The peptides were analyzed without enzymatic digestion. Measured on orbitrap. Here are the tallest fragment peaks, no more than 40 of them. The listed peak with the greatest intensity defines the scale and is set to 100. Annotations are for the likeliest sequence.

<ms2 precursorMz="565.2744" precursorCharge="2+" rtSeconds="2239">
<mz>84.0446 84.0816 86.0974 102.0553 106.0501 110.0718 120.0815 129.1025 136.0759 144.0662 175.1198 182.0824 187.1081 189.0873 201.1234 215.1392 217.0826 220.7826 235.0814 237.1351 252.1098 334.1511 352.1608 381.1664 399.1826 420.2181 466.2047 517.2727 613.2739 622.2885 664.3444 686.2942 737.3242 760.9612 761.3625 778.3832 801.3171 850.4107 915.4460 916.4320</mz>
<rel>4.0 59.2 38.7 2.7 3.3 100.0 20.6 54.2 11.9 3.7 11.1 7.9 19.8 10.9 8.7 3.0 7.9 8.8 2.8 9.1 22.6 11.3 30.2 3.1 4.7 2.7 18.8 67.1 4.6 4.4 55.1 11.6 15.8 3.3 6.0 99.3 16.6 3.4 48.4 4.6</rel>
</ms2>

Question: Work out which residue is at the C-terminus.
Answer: Arginine, symbol R.

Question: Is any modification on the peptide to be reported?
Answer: None to report.

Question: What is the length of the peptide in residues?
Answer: 10 residues.

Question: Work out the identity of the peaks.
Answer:
ion	m/z
imm(H)	110.0718
imm(F)	120.0815
y1+	175.1198
a2+	187.1081
TS internal	189.0873
VH internal	237.1351
HN internal	252.1098
b3-H2O+	334.1511
b3+	352.1608
y4+	420.2181
b4+	466.2047
y5+	517.2727
b5+	613.2739
y6+	664.3444
y7-NH3+	761.3625
y7+	778.3832
y8+	915.4460

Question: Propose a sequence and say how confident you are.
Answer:
* DVHNFPGTSR: 99%

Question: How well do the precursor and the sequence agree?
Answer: Using the theoretical m/z of 565.2729, one obtains an error of +2.7 ppm.